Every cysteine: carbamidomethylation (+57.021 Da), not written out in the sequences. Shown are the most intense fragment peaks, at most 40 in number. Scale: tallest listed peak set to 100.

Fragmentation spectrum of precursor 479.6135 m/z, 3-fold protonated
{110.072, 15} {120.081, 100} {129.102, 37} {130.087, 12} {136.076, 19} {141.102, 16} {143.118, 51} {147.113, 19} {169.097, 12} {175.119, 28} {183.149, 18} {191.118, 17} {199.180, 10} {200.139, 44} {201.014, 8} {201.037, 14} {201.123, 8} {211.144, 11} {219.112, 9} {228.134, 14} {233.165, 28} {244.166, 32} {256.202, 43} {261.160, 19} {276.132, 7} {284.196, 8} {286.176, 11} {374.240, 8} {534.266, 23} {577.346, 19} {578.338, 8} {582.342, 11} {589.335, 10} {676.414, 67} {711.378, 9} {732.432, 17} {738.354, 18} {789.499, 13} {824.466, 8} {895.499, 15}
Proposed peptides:
  APLFLALEAHNLK: secure, 99%
Chemical formula: C68H109N17O17
Mass error: -0.0 ppm
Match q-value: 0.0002
From protein: carbonyl reductase (NADPH) (GEV33_006520, A0A8J6HKG1)
Residues: 2009-2021
Observed mass: 1435.819 Da
Annotation:
y1	147.113
y3	374.240
y5	582.342
y6	711.378
y7	824.466
y8	895.499
y10²⁺	578.338
b2	169.097
y1-H2O	129.102
y1-NH3	130.087
a2	141.102
imm(H)	110.072
imm(F)	120.081

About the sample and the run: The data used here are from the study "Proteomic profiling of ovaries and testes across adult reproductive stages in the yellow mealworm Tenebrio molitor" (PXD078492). Species: Tenebrio molitor. Sample conditions: material: ovary; time: 1 days post-eclosion. Proteolysis: trypsin. Measured on Q Exactive HF (HCD).